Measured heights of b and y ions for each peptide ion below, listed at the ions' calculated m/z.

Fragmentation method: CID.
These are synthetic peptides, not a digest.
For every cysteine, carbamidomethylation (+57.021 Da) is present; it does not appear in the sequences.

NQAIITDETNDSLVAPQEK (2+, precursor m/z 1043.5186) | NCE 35
314.146 <57> [b3]
404.214 <18> [y3]
427.230 <117> [b4]
501.267 <1000> [y4]
540.314 <100> [b5]
572.304 <929> [y5]
601.307 <4> [y11²⁺]
641.362 <47> [b6]
671.372 <174> [y6]
723.341 <4> [y13²⁺]
756.389 <41> [b7]
784.456 <64> [y7]
830.407 <9> [y15²⁺]
871.488 <104> [y8]
885.431 <51> [b8]
886.949 <20> [y16²⁺]
986.479 <159> [b9]
986.497 <159> [y18²⁺]
986.515 <159> [y9]
1100.522 <159> [b10]
1100.558 <159> [y10]
1201.606 <151> [y11]
1215.549 <99> [b11]
1302.581 <47> [b12]
1330.649 <97> [y12]
1415.665 <88> [b13]
1445.675 <159> [y13]
1514.733 <648> [b14]
1546.723 <296> [y14]
1585.770 <660> [b15]
1659.807 <252> [y15]
1682.823 <3> [b16]
1772.891 <45> [y16]
1843.928 <21> [y17]
1939.924 <20> [b18]

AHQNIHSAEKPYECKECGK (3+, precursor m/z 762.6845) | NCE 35
337.162 <33> [b3]
351.178 <34> [b6²⁺]
364.165 <29> [y3]
391.170 <8> [y6²⁺]
394.694 <18> [b7²⁺]
430.212 <30> [b8²⁺]
451.205 <53> [b4]
493.208 <28> [y4]
494.733 <75> [b9²⁺]
537.223 <16> [y8²⁺]
558.781 <204> [b10²⁺]
564.289 <141> [b5]
585.750 <390> [y9²⁺]
607.307 <45> [b11²⁺]
621.302 <36> [y5]
649.797 <97> [y10²⁺]
701.348 <182> [b6]
714.318 <240> [y11²⁺]
749.837 <142> [y12²⁺]
753.360 <1000> [b13²⁺]
781.333 <154> [y6]
788.380 <6> [b7]
793.353 <174> [y13²⁺]
833.376 <29> [b14²⁺]
859.417 <59> [b8]
861.882 <499> [y14²⁺]
897.423 <29> [b15²⁺]
910.376 <46> [y7]
961.944 <112> [b16²⁺]
975.446 <418> [y16²⁺]
988.460 <295> [b9]
1039.475 <791> [y17²⁺]
1073.439 <77> [y8]
1116.554 <186> [b10]
1170.492 <444> [y9]
1498.667 <16> [y12]
1505.713 <7> [b13]
1585.698 <27> [y13]

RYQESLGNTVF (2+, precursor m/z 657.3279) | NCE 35
265.155 <34> [y2]
320.172 <5> [b2]
366.202 <14> [y3]
389.198 <1> [b6²⁺]
448.230 <32> [b3]
474.730 <11> [b8²⁺]
480.245 <9> [y4]
525.254 <333> [b9²⁺]
537.267 <41> [y5]
574.788 <1000> [b10²⁺]
577.273 <49> [b4]
650.351 <7> [y6]
664.305 <21> [b5]
737.383 <23> [y7]
777.389 <120> [b6]
834.410 <18> [b7]
866.425 <9> [y8]
948.453 <53> [b8]
994.484 <3> [y9]
1049.501 <138> [b9]
1148.569 <34> [b10]

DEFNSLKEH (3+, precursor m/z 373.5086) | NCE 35
143.063 <3> [y2²⁺]
156.077 <139> [y1]
207.111 <19> [y3²⁺]
245.077 <1000> [b2]
263.653 <73> [y4²⁺]
285.119 <33> [y2]
364.190 <17> [y6²⁺]
392.145 <31> [b3]
413.214 <76> [y3]
417.703 <6> [b7²⁺]
482.225 <73> [b8²⁺]
502.246 <95> [y8²⁺]
506.188 <20> [b4]
526.298 <43> [y4]
593.220 <10> [b5]
613.330 <90> [y5]
706.304 <2> [b6]
727.373 <7> [y6]
834.399 <1> [b7]

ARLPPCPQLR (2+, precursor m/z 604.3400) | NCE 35
175.119 <150> [y1]
228.146 <376> [b2]
268.171 <29> [b5²⁺]
288.203 <89> [y2]
337.176 <43> [y5²⁺]
341.230 <240> [b3]
348.187 <48> [b6²⁺]
385.703 <114> [y6²⁺]
396.713 <24> [b7²⁺]
416.262 <63> [y3]
434.229 <649> [y7²⁺]
438.282 <159> [b4]
460.742 <135> [b8²⁺]
513.314 <208> [y4]
517.284 <229> [b9²⁺]
535.335 <67> [b5]
568.821 <149> [y9²⁺]
673.345 <62> [y5]
695.366 <377> [b6]
770.398 <274> [y6]
792.419 <20> [b7]
867.451 <1000> [y7]
920.477 <138> [b8]
980.535 <521> [y8]
1033.561 <285> [b9]

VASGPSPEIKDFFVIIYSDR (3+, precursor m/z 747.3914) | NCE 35
258.145 <16> [b3]
290.146 <75> [y2]
315.166 <8> [b4]
327.166 <13> [y5²⁺]
377.178 <212> [y3]
383.708 <41> [y6²⁺]
412.219 <6> [b5]
433.243 <27> [y7²⁺]
499.251 <39> [b6]
506.777 <14> [y8²⁺]
540.241 <1000> [y4]
541.280 <321> [b11²⁺]
580.311 <12> [y9²⁺]
596.304 <8> [b7]
614.814 <88> [b12²⁺]
653.325 <875> [y5]
688.348 <417> [b13²⁺]
701.872 <30> [y11²⁺]
725.346 <56> [b8]
737.882 <202> [b14²⁺]
758.414 <29> [y12²⁺]
766.409 <756> [y6]
794.424 <894> [b15²⁺]
822.935 <11> [y13²⁺]
838.430 <96> [b9]
850.967 <669> [b16²⁺]
865.478 <265> [y7]
871.462 <75> [y14²⁺]
914.978 <32> [y15²⁺]
932.498 <269> [b17²⁺]
963.504 <279> [y16²⁺]
966.525 <43> [b10]
992.015 <85> [y17²⁺]
1012.546 <109> [y8]
1033.528 <37> [b19²⁺]
1071.049 <54> [y19²⁺]
1081.552 <23> [b11]
1159.615 <8> [y9]
1228.621 <35> [b12]
1274.642 <9> [y10]
1375.689 <46> [b13]
1474.758 <28> [b14]
1515.821 <1> [y12]
1587.842 <7> [b15]
1951.021 <1> [b18]

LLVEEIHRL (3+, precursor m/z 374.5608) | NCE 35
132.102 <1> [y1]
213.135 <3> [y3²⁺]
227.175 <114> [b2]
269.677 <24> [y4²⁺]
288.203 <5> [y2]
326.244 <5> [b3]
334.198 <6> [y5²⁺]
398.719 <33> [y6²⁺]
417.740 <1> [b7²⁺]
425.262 <10> [y3]
448.253 <1000> [y7²⁺]
455.286 <1> [b4]
495.790 <2> [b8²⁺]
504.795 <110> [y8²⁺]
538.346 <3> [y4]
584.329 <5> [b5]
667.389 <8> [y5]
697.413 <1> [b6]
796.431 <2> [y6]
895.500 <1> [y7]

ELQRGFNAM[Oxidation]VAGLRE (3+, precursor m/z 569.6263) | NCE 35
243.134 <13> [b2]
264.150 <1> [b4²⁺]
273.156 <23> [y5²⁺]
304.162 <99> [y2]
322.690 <42> [y6²⁺]
366.195 <12> [b6²⁺]
371.193 <10> [b3]
396.208 <166> [y7²⁺]
417.246 <66> [y3]
423.217 <21> [b7²⁺]
431.726 <200> [y8²⁺]
458.735 <108> [b8²⁺]
474.267 <752> [y4]
488.748 <69> [y9²⁺]
527.294 <39> [b4]
532.253 <272> [b9²⁺]
545.304 <1000> [y5]
562.282 <9> [y10²⁺]
581.787 <124> [b10²⁺]
584.315 <6> [b5]
590.793 <21> [y11²⁺]
617.306 <345> [b11²⁺]
644.373 <470> [y6]
668.843 <84> [y12²⁺]
702.359 <82> [b13²⁺]
731.383 <49> [b6]
732.872 <128> [y13²⁺]
780.409 <208> [b14²⁺]
789.414 <6> [y14²⁺]
791.408 <174> [y7]
845.426 <69> [b7]
862.445 <49> [y8]
916.464 <53> [b8]
976.488 <38> [y9]
1063.499 <14> [b9]
1162.567 <2> [b10]
1180.578 <1> [y11]

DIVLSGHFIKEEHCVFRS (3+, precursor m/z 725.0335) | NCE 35
205.113 <1> [y3²⁺]
229.118 <82> [b2]
262.151 <8> [y2]
328.187 <105> [b3]
334.663 <3> [y5²⁺]
403.192 <41> [y6²⁺]
409.219 <36> [y3]
435.229 <2> [b8²⁺]
441.271 <27> [b4]
467.714 <25> [y7²⁺]
508.288 <56> [y4]
528.303 <19> [b5]
532.235 <25> [y8²⁺]
555.819 <7> [b10²⁺]
585.324 <12> [b6]
596.282 <39> [y9²⁺]
620.340 <57> [b11²⁺]
652.824 <57> [y10²⁺]
668.318 <209> [y5]
684.862 <55> [b12²⁺]
753.391 <87> [b13²⁺]
794.888 <81> [y12²⁺]
805.377 <115> [y6]
823.399 <404> [y13²⁺]
833.406 <47> [b14²⁺]
866.915 <1000> [y14²⁺]
869.452 <57> [b8]
882.941 <26> [b15²⁺]
923.457 <958> [y15²⁺]
934.420 <54> [y7]
956.475 <28> [b16²⁺]
972.991 <747> [y16²⁺]
982.536 <42> [b9]
1029.533 <4> [y17²⁺]
1034.525 <14> [b17²⁺]
1063.463 <54> [y8]
1110.631 <15> [b10]
1191.557 <39> [y9]
1239.673 <10> [b11]
1304.642 <19> [y10]
1368.716 <15> [b12]
1451.710 <10> [y11]
1645.790 <1> [y13]

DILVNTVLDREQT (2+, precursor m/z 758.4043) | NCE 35
229.118 <41> [b2]
248.124 <43> [y2]
342.202 <180> [b3]
377.167 <59> [y3]
381.193 <1> [y6²⁺]
441.271 <158> [b4]
481.251 <3> [y8²⁺]
533.268 <137> [y4]
538.273 <10> [y9²⁺]
555.314 <42> [b5]
570.325 <68> [b10²⁺]
587.807 <20> [y10²⁺]
634.846 <305> [b11²⁺]
644.349 <64> [y11²⁺]
648.295 <230> [y5]
656.361 <101> [b6]
698.875 <1000> [b12²⁺]
700.891 <55> [y12²⁺]
755.430 <3> [b7]
761.379 <26> [y6]
860.447 <89> [y7]
868.514 <141> [b8]
961.495 <76> [y8]
983.541 <84> [b9]
1075.538 <246> [y9]
1139.642 <305> [b10]
1174.606 <69> [y10]
1268.684 <364> [b11]
1287.690 <16> [y11]
1396.743 <7> [b12]